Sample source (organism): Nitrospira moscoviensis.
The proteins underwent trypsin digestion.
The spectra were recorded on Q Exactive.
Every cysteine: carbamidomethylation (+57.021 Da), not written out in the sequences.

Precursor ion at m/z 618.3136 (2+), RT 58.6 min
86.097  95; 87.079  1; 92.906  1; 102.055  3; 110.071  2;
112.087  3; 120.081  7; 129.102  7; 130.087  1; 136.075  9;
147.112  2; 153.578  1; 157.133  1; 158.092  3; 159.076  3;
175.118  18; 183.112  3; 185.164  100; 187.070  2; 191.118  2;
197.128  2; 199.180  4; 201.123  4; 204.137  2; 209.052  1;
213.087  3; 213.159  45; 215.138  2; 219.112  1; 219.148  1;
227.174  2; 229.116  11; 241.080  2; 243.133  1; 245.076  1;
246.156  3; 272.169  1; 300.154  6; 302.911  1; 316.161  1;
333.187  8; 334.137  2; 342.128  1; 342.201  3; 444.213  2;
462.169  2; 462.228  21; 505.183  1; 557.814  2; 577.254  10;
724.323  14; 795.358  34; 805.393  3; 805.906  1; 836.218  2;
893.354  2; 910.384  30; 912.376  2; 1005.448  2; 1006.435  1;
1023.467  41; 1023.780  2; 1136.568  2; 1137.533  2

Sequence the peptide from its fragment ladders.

In neutral form, the 2+ precursor at m/z 618.3136 has a mass of 1234.613 Da.

y ions read from the C-terminal end; the starting point is water plus a proton (19.018):
y1 175.118: +156.100 = R
y2 246.156: +71.038 = A
y3 333.187: +87.031 = S
y4 462.228: +129.041 = E
y5 577.254: +115.026 = D
y6 724.323: +147.069 = F
y7 795.358: +71.035 = A
y8 910.384: +115.026 = D
y9 1023.467: +113.083 = L/I
Subtract the last y ion from the whole peptide (MH+): 212.15 = a gap, perhaps L/I + V

Reading, N- to C-terminus: [212.15 Da]LDAFDESAR (unresolved stretches are given as masses). L is written for L/I.

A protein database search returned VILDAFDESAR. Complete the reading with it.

VI accounts for the 212.15 gap (calc. 212.152).
Peptide mass: 1234.619 Da (calculated).

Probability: 99%
Marked peaks: 86.10 -> imm L/I | 102.06 -> imm E | 112.09 -> imm R-NH3 | 120.08 -> imm F | 158.09 -> y1-NH3 | 159.08 -> int. SA | 175.12 -> y1 | 185.16 -> a2 | 187.07 -> int. DA | 191.12 -> int. AF-CO | 199.18 -> int. IL-CO | 201.12 -> int. LD-CO | 213.16 -> b2 | 219.11 -> int. AF | 227.17 -> int. IL | 229.12 -> int. LD | 245.08 -> int. DE | 246.16 -> y2 | 300.15 -> int. LDA | 316.16 -> y3-NH3 | 333.19 -> y3 | 334.14 -> int. DAF | 342.20 -> int. ILD | 444.21 -> y4-H2O | 462.23 -> y4 | 577.25 -> y5 | 724.32 -> y6 | 795.36 -> y7 | 893.35 -> y8-NH3 | 910.38 -> y8 | 1005.45 -> y9-H2O | 1006.44 -> y9-NH3 | 1023.47 -> y9